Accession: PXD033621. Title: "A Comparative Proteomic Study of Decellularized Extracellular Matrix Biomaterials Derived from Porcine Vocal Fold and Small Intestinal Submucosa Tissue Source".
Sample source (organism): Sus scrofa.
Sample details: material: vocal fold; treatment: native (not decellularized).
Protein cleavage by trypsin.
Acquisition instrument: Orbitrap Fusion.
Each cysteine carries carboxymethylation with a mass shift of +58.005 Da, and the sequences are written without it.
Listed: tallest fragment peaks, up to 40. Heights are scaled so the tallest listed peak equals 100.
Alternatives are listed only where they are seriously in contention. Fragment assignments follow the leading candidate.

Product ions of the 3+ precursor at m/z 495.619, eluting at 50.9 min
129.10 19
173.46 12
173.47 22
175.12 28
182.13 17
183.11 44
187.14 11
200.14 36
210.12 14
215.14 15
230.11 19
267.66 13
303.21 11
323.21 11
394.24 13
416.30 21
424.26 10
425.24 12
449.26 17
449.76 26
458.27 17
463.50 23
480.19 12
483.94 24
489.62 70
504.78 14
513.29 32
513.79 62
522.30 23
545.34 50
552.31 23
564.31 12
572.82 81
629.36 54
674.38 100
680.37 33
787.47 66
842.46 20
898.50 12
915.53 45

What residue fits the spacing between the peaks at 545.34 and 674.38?
The match is glutamate (E): gap 129.04, residue mass 129.04.

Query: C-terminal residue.
The residue is arginine (R).

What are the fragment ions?
m/z 175.12: y1
m/z 303.21: y2
m/z 416.30: y3
m/z 545.34: y4
m/z 674.38: y5
m/z 787.47: y6
m/z 394.24: y6++
m/z 915.53: y7
m/z 458.27: y7++
m/z 522.30: y8++
m/z 572.82: y9++
m/z 629.36: y10++
m/z 898.50: y7-NH3
m/z 449.26: y7-H2O++
m/z 449.76: y7-NH3++
m/z 513.29: y8-H2O++
m/z 513.79: y8-NH3++
m/z 564.31: y9-NH3++
m/z 210.12: b2-H2O
m/z 323.21: b3-H2O
m/z 424.26: b4-H2O
m/z 425.24: b4-NH3
m/z 552.31: b5-H2O
m/z 680.37: b6-H2O
m/z 200.14: a2
m/z 489.62: precursor-H2O+++
m/z 187.14: int(LT-CO)
m/z 215.14: int(LT)
m/z 230.11: int(TQ)

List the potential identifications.
QVLTQQLEELKR, 0.99

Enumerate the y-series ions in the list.
y1, y2, y3, y4, y5, y6, y7, y8, y9 and y10.

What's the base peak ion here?
Assignment for m/z 674.38: y5, i.e. the last 5 residues (EELKR), charge 1+.

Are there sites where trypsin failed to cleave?
The enzyme failed to cut after K11, giving a count of 1.

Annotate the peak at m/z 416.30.
Identity of m/z 416.30: y3 - the last 3 residues (LKR), charge 1+.